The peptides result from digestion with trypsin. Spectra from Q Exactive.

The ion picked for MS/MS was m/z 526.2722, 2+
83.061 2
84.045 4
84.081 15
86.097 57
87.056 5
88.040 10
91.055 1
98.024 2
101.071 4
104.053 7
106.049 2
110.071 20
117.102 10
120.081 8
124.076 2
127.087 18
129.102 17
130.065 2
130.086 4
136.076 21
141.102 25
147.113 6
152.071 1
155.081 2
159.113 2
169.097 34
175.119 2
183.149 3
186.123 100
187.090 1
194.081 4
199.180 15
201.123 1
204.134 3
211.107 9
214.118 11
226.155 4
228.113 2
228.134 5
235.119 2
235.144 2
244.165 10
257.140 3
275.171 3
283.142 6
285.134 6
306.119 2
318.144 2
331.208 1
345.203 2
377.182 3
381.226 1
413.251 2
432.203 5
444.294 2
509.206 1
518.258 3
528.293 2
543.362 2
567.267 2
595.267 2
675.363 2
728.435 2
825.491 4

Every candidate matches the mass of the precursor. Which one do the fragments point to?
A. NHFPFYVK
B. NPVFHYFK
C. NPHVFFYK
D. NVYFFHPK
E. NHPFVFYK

D

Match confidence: 99%
Fragment assignments: [(186.123, "a2"), (136.076, "imm Y"), (110.071, "imm H"), (129.102, "y1-H2O"), (84.081, "imm K-NH3"), (214.118, "b2"), (244.165, "y2"), (120.081, "imm F"), (147.113, "y1"), (87.056, "a1"), (432.203, "int. FFH"), (130.086, "y1-NH3"), (226.155, "y2-H2O"), (377.182, "b3"), (528.293, "y4"), (675.363, "y5"), (595.267, "int. YFFH"), (381.226, "y3")]